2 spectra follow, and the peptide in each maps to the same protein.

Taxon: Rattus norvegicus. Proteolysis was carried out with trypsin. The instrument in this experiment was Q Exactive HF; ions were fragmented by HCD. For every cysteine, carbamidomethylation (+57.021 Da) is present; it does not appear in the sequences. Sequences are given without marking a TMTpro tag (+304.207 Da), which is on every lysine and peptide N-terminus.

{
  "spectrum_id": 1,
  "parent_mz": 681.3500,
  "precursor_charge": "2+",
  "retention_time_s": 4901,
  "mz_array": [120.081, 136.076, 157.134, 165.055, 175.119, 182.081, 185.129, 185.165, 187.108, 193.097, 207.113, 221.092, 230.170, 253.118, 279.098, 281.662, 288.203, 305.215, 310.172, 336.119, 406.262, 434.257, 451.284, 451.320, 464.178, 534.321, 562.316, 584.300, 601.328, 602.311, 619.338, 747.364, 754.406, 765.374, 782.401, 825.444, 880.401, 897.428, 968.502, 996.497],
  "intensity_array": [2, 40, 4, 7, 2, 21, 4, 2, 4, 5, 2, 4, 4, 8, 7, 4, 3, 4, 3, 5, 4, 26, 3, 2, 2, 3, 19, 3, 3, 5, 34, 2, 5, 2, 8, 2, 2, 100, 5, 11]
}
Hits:
#1 EQGYDVIAY | 0.99
Peak identities: [(136.076, "Imm-Y"), (157.134, "int. IA-CO"), (182.081, "y1+"), (185.129, "int. IA"), (193.097, "int. GY-CO"), (221.092, "int. GY"), (253.118, "y2+"), (279.098, "int. YD"), (305.215, "whole tag"), (336.119, "int. GYD"), (406.262, "a1+"), (434.257, "b1+"), (464.178, "int. QGYD"), (534.321, "a2+"), (562.316, "b2+"), (601.328, "b3-H2O+"), (602.311, "b3-NH3+"), (619.338, "b3+"), (754.406, "a4+"), (765.374, "b4-NH3+"), (782.401, "b4+"), (880.401, "b5-NH3+"), (897.428, "b5+"), (968.502, "a6+"), (996.497, "b6+")]

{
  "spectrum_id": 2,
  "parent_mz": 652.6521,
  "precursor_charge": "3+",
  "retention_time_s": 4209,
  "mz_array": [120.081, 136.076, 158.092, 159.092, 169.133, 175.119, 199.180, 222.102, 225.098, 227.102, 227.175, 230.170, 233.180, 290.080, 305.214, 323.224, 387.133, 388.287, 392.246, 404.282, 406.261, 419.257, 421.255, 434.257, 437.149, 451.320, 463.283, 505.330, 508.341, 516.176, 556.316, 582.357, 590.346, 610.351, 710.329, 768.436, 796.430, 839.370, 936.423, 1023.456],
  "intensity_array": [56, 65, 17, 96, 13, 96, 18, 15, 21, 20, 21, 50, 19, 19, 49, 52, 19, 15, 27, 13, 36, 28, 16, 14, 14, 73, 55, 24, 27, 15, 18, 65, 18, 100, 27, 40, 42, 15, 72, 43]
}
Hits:
#1 TGFWHSPECEFVR | 0.99
Peak identities: [(120.081, "Imm-F"), (158.092, "y1-NH3+"), (159.092, "Imm-W"), (175.119, "y1+"), (225.098, "int. HS"), (227.102, "int. PE"), (290.080, "int. EC"), (305.214, "whole tag"), (387.133, "int. PEC"), (406.261, "b1+"), (421.255, "y3+"), (437.149, "int. CEF"), (463.283, "b2+"), (516.176, "int. PECE"), (582.357, "a3+"), (610.351, "b3+"), (710.329, "y5+"), (768.436, "a4+"), (796.430, "b4+"), (839.370, "y6+"), (936.423, "y7+"), (1023.456, "y8+")]

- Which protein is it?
  Argininosuccinate synthase (Ass1, P09034).

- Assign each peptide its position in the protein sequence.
  EQGYDVIAY (26-34), TGFWHSPECEFVR (323-335).

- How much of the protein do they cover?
  The sequence coverage is 22 of 412 residues, equal to 5%.